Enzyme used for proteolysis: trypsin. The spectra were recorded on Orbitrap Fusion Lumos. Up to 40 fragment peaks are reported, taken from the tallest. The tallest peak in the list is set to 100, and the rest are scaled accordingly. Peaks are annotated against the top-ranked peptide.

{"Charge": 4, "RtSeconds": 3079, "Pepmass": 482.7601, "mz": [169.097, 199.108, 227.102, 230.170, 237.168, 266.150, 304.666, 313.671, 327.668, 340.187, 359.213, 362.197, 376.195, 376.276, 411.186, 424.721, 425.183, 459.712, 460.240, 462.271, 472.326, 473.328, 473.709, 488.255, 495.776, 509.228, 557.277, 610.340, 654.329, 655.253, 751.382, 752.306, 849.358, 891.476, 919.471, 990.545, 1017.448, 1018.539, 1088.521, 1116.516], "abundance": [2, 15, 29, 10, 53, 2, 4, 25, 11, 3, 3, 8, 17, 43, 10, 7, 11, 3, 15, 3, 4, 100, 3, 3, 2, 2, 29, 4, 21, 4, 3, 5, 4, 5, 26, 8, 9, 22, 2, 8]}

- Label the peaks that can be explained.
  y1	376.276
y2	473.328
y2(2+)	237.168
b1	359.213
b2	488.255
b3	655.253
b4	752.306
b5	849.358
b7	1017.448
b8	1116.516
b3-H3PO4	557.277
b4-H3PO4	654.329
b5-H3PO4	751.382
b7-H3PO4	919.471
b8-H3PO4	1018.539
a8	1088.521
int(PA)	169.097
int(PE-CO)	199.108
int(PE)	227.102
int(PPA)	266.150
int(PEI)	340.187
int(PPPAV)	462.271
intact tag	230.170

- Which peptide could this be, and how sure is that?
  {"[+229.1629]-EES[+79.9663]PPPAVPEIPK[+229.1629]": "99%"}

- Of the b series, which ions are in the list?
  b1, b2, b3, b4, b5, b7 and b8.

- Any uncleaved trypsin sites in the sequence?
  None present.